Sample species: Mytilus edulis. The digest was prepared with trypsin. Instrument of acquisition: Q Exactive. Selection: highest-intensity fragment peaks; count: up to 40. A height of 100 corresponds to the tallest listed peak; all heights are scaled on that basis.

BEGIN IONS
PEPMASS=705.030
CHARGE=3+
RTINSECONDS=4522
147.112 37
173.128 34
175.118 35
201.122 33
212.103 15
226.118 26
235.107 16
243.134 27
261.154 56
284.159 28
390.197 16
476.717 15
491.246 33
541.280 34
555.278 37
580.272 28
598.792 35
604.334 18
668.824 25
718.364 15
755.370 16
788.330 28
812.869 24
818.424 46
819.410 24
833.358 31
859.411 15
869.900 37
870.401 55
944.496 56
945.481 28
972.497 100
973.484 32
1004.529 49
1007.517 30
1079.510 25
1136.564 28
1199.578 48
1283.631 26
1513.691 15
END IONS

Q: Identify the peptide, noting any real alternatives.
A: ADFANRPSIHSVDVLTEGGK
ID confidence: high, 99%
Could also be: none close

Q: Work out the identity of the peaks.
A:
147.112 → y1
261.154 → y3
390.197 → y4
491.246 → y5
555.278 → b10++
598.792 → b11++
604.334 → y6
755.370 → b14++
818.424 → y8
859.411 → b8
944.496 → a9
972.497 → b9
1004.529 → y10

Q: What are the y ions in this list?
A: y1, y3, y4, y5, y6, y8 and y10.